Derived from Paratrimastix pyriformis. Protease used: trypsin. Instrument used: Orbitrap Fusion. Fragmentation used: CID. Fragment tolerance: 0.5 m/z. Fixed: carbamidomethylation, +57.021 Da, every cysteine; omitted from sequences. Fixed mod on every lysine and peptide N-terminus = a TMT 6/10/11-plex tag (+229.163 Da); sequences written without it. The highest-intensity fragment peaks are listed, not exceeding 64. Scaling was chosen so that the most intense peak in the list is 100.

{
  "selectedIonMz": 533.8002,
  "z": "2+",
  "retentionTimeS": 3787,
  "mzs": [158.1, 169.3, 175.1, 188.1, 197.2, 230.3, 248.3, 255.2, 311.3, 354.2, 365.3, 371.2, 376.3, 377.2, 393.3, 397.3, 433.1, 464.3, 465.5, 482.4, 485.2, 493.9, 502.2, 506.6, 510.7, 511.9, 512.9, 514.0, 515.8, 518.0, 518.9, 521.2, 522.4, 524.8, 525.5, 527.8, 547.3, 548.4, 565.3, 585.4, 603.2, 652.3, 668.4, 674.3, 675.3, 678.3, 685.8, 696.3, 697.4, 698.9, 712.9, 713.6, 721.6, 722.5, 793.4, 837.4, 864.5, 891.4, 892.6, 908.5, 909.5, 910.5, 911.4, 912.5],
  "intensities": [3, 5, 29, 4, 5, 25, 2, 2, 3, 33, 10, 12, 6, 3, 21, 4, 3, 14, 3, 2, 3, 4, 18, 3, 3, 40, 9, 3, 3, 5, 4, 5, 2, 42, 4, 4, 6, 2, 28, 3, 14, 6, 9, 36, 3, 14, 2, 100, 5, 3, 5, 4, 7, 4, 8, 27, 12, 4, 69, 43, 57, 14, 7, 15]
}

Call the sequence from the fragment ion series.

The precursor ion at m/z 533.8002 carries charge 2+, so its neutral mass is 1065.586 Da.

Starting from water plus a proton (19.018), the y series reads from the C-terminus:
y1 175.1: +156.1 = R
y3 371.2: +196.1 = possibly P + V
y4 502.2: +131.0 = M
y5 603.2: +101.0 = T
y6 674.3: +71.1 = A
From the last y ion up to MH+: 392.3 = Y with the terminal +229.16

b ions in order from the N-terminus, measured from a proton (1.007):
b1 393.3: +392.3 = Y with the terminal +229.16
b2 464.3: +71.0 = A
b3 565.3: +101.0 = T
b4 696.3: +131.0 = M
b5 793.4: +97.1 = P
b6 892.6: +99.2 = V
From the last b ion to the whole peptide (MH+, less water): 156.0 = R

Calculated mass 1065.584 Da; matched peptide YATMPVR.

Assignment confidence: almost certain
Explained peaks:
ion	m/z
y1-NH3	158.1
y1	175.1
y3-NH3	354.2
a1	365.3
y3	371.2
b1	393.3
b2	464.3
y4-NH3	485.2
y4	502.2
parent-H2O 2+	524.8
b3-H2O	547.3
b3-H2O 13C	548.4
b3	565.3
y5-H2O	585.4
y5	603.2
a4	668.4
y6	674.3
y6 13C	675.3
b4-H2O	678.3
b4	696.3
b4 13C	697.4
b5	793.4
a6	864.5
b6	892.6